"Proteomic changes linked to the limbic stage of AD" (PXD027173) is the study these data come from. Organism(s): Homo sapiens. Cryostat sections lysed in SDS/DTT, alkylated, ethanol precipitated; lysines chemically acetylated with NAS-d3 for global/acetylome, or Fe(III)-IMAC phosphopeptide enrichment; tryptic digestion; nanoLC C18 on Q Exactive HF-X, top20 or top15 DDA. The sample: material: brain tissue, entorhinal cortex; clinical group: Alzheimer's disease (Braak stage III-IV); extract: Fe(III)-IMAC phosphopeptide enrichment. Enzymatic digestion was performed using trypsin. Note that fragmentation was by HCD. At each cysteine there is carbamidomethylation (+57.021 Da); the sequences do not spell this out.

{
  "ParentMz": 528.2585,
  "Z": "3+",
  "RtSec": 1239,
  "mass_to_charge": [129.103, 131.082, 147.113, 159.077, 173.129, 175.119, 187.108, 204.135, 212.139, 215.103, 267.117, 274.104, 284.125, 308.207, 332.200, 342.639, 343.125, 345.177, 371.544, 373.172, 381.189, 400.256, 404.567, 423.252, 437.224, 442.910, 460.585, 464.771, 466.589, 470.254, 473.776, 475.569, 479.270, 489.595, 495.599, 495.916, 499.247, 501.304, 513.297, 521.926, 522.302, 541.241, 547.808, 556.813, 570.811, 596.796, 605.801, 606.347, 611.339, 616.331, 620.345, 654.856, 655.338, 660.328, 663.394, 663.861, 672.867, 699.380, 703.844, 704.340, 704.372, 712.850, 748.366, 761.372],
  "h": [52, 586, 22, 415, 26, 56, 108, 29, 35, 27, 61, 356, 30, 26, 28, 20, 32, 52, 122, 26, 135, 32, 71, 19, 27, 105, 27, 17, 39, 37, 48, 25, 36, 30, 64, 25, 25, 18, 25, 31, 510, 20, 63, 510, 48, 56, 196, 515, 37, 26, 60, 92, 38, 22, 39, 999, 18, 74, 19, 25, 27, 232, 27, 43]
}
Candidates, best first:
1. SADVS(+79.97)PTTEGVKRR - secure
Modified residues: phosphorylation on S5
Error: +1.6 ppm
Intensity explained: 77%
Cleavages seen: 9 of 13
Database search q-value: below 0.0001
Order taken from the database: T8-E9, G10-R13
Peaks accounted for: y12-H3PO4++ = 663.86 | a2 = 131.08 | y11-H3PO4++ = 606.35 | y9++ = 522.30 | y10-H3PO4++ = 556.81 | b2 = 159.08 | b3 = 274.10 | y12++ = 712.85 | y10++ = 605.80 | internal-DV-CO = 187.11 | y13-H3PO4++ = 699.38 | p-H3PO4+++ = 495.60 | y10-H2O++ = 596.80 | y1 = 175.12 | a4 = 345.18 | y8++ = 473.78 | y11++ = 655.34 | y13++ = 748.37 | y11+++ = 437.22 | internal-DV = 215.10 | y5++ = 308.21 | b4 = 373.17 | y13+++ = 499.25 | y9-H2O++ = 513.30 | y12+++ = 475.57 | y12-NH3++ = 704.34 | y7++ = 423.25 | y12-H2O++ = 703.84 | y8-H2O++ = 464.77